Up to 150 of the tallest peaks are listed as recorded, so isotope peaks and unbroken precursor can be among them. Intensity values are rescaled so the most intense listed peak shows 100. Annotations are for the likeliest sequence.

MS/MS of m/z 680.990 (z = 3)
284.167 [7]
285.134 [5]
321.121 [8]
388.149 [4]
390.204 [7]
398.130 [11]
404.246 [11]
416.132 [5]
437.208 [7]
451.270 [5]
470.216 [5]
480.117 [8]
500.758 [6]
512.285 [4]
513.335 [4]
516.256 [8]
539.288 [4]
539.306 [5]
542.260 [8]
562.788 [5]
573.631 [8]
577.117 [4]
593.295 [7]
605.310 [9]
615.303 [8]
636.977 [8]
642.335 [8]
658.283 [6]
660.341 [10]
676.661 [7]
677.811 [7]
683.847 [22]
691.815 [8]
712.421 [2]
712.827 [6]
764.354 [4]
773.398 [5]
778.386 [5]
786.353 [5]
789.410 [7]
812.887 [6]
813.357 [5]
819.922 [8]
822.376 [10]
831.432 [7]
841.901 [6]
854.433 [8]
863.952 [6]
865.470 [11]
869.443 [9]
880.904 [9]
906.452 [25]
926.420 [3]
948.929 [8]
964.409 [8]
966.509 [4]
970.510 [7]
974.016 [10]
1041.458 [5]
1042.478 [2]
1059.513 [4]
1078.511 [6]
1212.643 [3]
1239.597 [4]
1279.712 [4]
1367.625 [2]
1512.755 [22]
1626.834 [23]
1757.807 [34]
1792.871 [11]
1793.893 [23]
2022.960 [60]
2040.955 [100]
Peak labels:
284.167	y2+
390.204	y6-NH3++
398.130	b4-H2O+
500.758	y8++
512.285	y4+
642.335	y5-NH3+
658.283	b6-H2O+
691.815	b12++
812.887	b14-H2O++
813.357	b7+
1041.458	b9+
1512.755	y12+
1757.807	b15+
1792.871	y15-H2O+
1793.893	y15-NH3+
2040.955	precursor+
Ranking:
1. DDGQLFHIDFGHFLDHK [high, 90%]
Mods: none; Monoisotopic mass: 2039.9490 Da; Cleavages seen: 6 of 16; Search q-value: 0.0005; Protein match: Phosphatidylinositol 4,5-bisphosphate 3-kinase catalytic subunit alpha isoform (PIK3CA, P42336); Residues: 925-941; Organism: Homo sapiens; Residues the ladder does not order: D1-L5, F6-H7, I8-D9, F10-H12, L14-D15, H16-K17

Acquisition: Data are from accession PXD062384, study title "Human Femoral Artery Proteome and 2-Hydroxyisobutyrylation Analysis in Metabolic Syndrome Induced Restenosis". The sample was obtained from Homo sapiens. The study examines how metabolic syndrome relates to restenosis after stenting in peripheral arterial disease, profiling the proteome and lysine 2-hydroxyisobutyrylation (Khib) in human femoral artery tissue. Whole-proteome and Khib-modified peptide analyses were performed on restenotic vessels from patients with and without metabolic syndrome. Digestion protease: trypsin. The experiment used timsTOF Pro as its mass spectrometer. Multiply charged fragments may be listed at their singly charged m/z, since the data were charge-deconvoluted.